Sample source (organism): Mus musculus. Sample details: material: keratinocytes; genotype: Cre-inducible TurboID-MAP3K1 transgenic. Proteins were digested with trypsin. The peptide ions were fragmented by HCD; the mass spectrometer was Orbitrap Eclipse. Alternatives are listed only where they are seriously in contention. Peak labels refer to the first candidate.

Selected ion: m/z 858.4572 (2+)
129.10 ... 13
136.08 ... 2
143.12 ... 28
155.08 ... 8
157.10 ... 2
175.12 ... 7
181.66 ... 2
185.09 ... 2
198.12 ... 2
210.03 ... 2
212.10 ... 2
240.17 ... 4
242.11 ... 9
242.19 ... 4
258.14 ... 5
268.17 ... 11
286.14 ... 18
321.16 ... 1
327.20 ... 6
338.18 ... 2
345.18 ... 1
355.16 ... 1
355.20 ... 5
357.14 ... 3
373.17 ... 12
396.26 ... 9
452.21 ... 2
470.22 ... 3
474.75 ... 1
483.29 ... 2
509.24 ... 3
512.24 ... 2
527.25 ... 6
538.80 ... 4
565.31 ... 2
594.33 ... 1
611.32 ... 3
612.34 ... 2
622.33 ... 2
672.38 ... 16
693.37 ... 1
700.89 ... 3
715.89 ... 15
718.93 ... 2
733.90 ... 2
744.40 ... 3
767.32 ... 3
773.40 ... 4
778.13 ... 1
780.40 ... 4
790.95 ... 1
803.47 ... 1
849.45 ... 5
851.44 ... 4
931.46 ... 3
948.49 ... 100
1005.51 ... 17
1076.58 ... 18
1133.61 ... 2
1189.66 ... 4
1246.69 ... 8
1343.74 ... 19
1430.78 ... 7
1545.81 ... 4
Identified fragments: 175.12 is y1, 338.18 is y2, 565.31 is y4, 693.37 is y5, 780.40 is y6, 851.44 is y7, 948.49 is y8, 474.75 is y8^2+, 1076.58 is y9, 538.80 is y9^2+, 1189.66 is y10, 1246.69 is y11, 1343.74 is y12, 672.38 is y12^2+, 1430.78 is y13, 715.89 is y13^2+, 1545.81 is y14, 773.40 is y14^2+, 286.14 is b2, 373.17 is b3, 470.22 is b4, 527.25 is b5, 321.16 is y2-NH3, 931.46 is y8-NH3, 355.16 is b3-H2O, 452.21 is b4-H2O, 509.24 is b5-H2O, 622.33 is b6-H2O, 143.12 is a1, 258.14 is a2, 345.18 is a3, 849.45 is p-H2O^2+, 155.08 is int. PG, 157.10 is int. SP-CO, 185.09 is int. SP, 242.11 is int. SPG, 242.19 is int. LK, 268.17 is int. PGL, 355.20 is int. SPGL, 357.14 is int. DSPG, 396.26 is int. PGLK, 512.24 is int. PASQQ, 611.32 is int. PASQQV, 136.08 is immonium Y
Interpretation: (+57.02)-IDSPGLKPASQQVYR, probability 85%; or anything else, probability 15%
Elemental formula: C75H122N22O24; Calculated mass: 1714.9002 Da; Mass error: -0.2 ppm; Explained intensity: 84%; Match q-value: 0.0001; Protein match: Zona occludens protein 1 (Tjp1, B9EHJ3)